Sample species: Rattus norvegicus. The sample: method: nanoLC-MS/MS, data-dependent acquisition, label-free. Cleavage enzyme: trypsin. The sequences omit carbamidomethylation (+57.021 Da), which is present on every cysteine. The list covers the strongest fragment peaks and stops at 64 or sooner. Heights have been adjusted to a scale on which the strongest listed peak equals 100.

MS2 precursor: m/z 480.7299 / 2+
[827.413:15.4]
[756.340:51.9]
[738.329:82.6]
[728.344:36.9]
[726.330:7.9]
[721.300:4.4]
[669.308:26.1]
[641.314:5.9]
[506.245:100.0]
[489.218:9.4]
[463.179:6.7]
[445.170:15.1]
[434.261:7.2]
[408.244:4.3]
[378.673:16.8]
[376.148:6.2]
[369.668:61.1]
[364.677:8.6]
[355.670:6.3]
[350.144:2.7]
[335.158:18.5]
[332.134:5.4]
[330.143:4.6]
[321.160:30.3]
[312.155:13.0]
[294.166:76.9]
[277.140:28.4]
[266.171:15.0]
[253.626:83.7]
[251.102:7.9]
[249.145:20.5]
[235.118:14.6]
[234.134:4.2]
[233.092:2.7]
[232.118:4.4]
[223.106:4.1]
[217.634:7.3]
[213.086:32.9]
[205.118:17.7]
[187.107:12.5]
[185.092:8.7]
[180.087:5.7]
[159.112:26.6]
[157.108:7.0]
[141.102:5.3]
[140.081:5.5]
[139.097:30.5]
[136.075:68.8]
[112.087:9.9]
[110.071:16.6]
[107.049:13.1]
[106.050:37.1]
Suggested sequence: RHPDYSVS, secure, 98%
Modifications: none; Elemental formula: C41H61N13O14; Precursor error: -0.9 ppm; Share of listed intensity explained: 77%; Cleavages seen: 5 of 7; Protein: Albumin (Alb, P02770); Protein's organism: Rattus norvegicus; Specificity: one end was not made by the enzyme
Fragment matches:
[827.413:15.4] [n/a]
[756.340:51.9] [b6]
[738.329:82.6] [b6-H2O]
[728.344:36.9] [a6]
[726.330:7.9] [n/a]
[721.300:4.4] [n/a]
[669.308:26.1] [b5]
[641.314:5.9] [a5]
[506.245:100.0] [b4]
[489.218:9.4] [b4-NH3]
[463.179:6.7] [internal PDYS]
[445.170:15.1] [n/a]
[434.261:7.2] [n/a]
[408.244:4.3] [n/a]
[378.673:16.8] [b6++]
[376.148:6.2] [internal PDY]
[369.668:61.1] [b6-H2O++]
[364.677:8.6] [n/a]
[355.670:6.3] [n/a]
[350.144:2.7] [internal HPD]
[335.158:18.5] [b5++]
[332.134:5.4] [n/a]
[330.143:4.6] [n/a]
[321.160:30.3] [n/a]
[312.155:13.0] [n/a]
[294.166:76.9] [b2]
[277.140:28.4] [b2-NH3]
[266.171:15.0] [a2]
[253.626:83.7] [b4++]
[251.102:7.9] [internal YS]
[249.145:20.5] [n/a]
[235.118:14.6] [internal HP]
[234.134:4.2] [n/a]
[233.092:2.7] [internal YS-H2O]
[232.118:4.4] [n/a]
[223.106:4.1] [internal YS-CO]
[217.634:7.3] [n/a]
[213.086:32.9] [internal PD]
[205.118:17.7] [y2]
[187.107:12.5] [y2-H2O]
[185.092:8.7] [internal PD-CO]
[180.087:5.7] [n/a]
[159.112:26.6] [n/a]
[157.108:7.0] [n/a]
[141.102:5.3] [n/a]
[140.081:5.5] [n/a]
[139.097:30.5] [n/a]
[136.075:68.8] [immonium Y]
[112.087:9.9] [immonium R-NH3]
[110.071:16.6] [immonium H]
[107.049:13.1] [n/a]
[106.050:37.1] [y1]